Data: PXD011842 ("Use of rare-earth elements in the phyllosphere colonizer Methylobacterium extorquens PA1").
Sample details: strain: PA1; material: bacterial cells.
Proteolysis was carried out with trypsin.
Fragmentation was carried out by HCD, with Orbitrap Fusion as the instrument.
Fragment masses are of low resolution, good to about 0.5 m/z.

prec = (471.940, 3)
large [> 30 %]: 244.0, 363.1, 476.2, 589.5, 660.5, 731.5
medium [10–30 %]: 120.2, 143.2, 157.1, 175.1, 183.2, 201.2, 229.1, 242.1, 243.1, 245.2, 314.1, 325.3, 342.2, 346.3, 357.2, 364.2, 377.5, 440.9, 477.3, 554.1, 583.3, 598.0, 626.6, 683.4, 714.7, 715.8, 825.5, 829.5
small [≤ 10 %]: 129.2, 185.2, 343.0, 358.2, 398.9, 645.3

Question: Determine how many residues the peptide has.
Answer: Residues: 14.

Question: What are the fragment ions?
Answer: 175.1 -> y1 +R, 363.1 -> y3 +ST, 476.2 -> y4 +L, 589.5 -> y5 +I, 660.5 -> y6 +A, 731.5 -> y7 +A, 342.2 -> b4, 683.4 -> b7 +VIE, 825.5 -> b9 +AA, 157.1 -> y1-H2O, 364.2 -> y3 isotope, 477.3 -> y4 isotope

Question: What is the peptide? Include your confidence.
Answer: AQAAVIEAAILSTR
Estimated probability: 99%
Alternative assignments: none close

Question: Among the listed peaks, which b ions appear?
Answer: b4, b7 and b9.

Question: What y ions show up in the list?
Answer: y1, y3, y4, y5, y6 and y7.

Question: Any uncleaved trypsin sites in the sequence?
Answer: Zero.